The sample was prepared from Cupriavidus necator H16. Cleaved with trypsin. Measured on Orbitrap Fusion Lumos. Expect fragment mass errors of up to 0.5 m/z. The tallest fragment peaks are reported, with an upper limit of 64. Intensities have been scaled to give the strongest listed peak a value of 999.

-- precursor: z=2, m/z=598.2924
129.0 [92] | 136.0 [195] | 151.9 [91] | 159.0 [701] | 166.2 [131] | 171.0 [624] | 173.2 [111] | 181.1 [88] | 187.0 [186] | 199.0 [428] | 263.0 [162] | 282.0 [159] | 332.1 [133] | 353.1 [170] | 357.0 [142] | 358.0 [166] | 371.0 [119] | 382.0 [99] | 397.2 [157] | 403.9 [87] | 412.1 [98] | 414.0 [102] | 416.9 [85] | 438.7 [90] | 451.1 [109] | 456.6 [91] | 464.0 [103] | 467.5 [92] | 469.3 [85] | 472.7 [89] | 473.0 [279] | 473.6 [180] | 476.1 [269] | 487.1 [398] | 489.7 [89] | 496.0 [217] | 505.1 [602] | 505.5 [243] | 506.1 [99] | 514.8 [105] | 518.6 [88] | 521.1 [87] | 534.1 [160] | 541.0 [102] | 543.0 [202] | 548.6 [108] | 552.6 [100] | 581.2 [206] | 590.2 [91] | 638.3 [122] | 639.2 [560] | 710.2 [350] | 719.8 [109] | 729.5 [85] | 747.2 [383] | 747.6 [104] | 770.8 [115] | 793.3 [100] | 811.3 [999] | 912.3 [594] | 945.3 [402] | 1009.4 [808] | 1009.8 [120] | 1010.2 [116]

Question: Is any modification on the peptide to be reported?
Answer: Yes, the peptide carries oxidation on M10.

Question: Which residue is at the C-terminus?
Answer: That is arginine (R).

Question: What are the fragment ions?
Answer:
* 811.3 = y7
* 1009.4 = y9
* 159.0 = a2
* 505.1 = y9^2
* 912.3 = y8
* 639.2 = y5
* 710.2 = y6
* 476.1 = y4
* 136.0 = immonium Y
* 187.0 = b2
* 793.3 = y7-H2O
* 456.6 = y8^2

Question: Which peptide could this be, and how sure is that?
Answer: SVPTTAYGPM[Oxidation]R
Estimated confidence: 0.99